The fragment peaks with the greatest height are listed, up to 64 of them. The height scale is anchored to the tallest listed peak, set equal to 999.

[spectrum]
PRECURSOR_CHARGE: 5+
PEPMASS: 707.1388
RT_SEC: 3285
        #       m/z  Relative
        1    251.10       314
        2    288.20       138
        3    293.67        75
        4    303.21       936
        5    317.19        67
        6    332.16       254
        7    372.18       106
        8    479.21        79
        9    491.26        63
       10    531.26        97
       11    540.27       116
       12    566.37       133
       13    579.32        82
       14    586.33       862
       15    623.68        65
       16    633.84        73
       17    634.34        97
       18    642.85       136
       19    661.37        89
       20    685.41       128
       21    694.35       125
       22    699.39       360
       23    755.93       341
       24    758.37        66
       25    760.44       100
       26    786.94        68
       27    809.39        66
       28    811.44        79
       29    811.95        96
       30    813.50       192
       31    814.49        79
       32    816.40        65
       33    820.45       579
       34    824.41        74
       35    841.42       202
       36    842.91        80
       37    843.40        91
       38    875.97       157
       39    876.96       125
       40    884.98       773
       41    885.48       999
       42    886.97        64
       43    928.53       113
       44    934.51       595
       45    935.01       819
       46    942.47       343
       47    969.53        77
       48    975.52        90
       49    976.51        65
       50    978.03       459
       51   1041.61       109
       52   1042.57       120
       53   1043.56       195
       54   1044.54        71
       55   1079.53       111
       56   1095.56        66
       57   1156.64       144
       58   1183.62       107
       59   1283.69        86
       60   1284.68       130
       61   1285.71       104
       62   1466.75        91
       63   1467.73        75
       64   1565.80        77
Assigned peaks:
y2 288.20
y8-H2O^2 531.26
y8^2 540.27
y5 694.35
y11^2 758.37
y6 841.42
y12-NH3^2 842.91
y7 942.47
y8 1079.53
Top hit: YPIEHGIITNWDDM(ox)EK(cm)IWHHTFYNELR (speculative, 20%); alternatively YPIEH(ox)GIITNWDDMEK(cm)IWHHTFYNELR (speculative, 5%)

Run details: Species of origin: Homo sapiens. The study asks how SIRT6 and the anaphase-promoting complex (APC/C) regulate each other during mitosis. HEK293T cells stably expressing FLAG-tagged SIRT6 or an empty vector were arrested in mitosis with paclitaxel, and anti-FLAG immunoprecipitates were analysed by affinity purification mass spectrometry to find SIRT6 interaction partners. Sample conditions: strain: HEK293T; material: cells; treatment: paclitaxel (mitotic arrest); time: mitosis; medium: DMEM with 10% fetal bovine serum; extract: anti-FLAG immunoprecipitation, in-gel digest. Digestion enzyme: trypsin. Data were collected with HCD fragmentation on Q Exactive HF.